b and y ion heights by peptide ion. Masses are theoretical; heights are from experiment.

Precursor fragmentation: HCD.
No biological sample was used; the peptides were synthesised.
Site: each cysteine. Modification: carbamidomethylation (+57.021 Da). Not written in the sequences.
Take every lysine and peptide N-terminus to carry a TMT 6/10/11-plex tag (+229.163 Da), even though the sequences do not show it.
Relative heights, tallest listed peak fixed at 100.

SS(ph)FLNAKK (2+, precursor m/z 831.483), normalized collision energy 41
peak 317.202 / 58 b1, peak 376.276 / 100 y1, peak 459.810 / 10 y4^2+, peak 589.887 / 16 y6^2+, peak 804.571 / 32 y3
peak 918.614 / 42 y4, peak 1031.698 / 20 y5, peak 1178.766 / 10 y6

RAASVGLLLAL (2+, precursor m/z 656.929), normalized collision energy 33
peak 132.102 / 4 y1, peak 203.139 / 12 y2, peak 316.223 / 3 y3, peak 386.237 / 2 b6^2+, peak 442.779 / 26 b7^2+
peak 499.321 / 100 b8^2+, peak 555.863 / 86 b9^2+, peak 591.382 / 49 b10^2+, peak 714.446 / 2 b5, peak 771.467 / 2 b6
peak 856.550 / 2 y9, peak 884.552 / 10 b7, peak 997.636 / 16 b8, peak 1110.720 / 5 b9

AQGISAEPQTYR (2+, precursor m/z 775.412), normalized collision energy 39
peak 175.119 / 53 y1, peak 301.207 / 55 b1, peak 338.182 / 12 y2, peak 429.266 / 29 b2, peak 439.230 / 9 y3
peak 486.287 / 33 b3, peak 599.371 / 29 b4, peak 664.341 / 100 y5, peak 686.403 / 30 b5, peak 757.441 / 33 b6
peak 864.421 / 8 y7, peak 886.483 / 87 b7, peak 951.453 / 16 y8, peak 1064.537 / 7 y9, peak 1121.559 / 21 y10
peak 1249.617 / 11 y11

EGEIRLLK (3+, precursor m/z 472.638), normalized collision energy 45
peak 245.184 / 1 y2^2+, peak 359.213 / 28 b1, peak 376.276 / 66 y1, peak 379.776 / 3 y4^2+, peak 407.735 / 16 b5^2+
peak 416.234 / 37 b2, peak 436.318 / 17 y5^2+, peak 464.277 / 3 b6^2+, peak 489.360 / 45 y2, peak 520.819 / 2 b7^2+
peak 529.350 / 6 y7^2+, peak 545.277 / 100 b3, peak 602.444 / 25 y3, peak 658.361 / 16 b4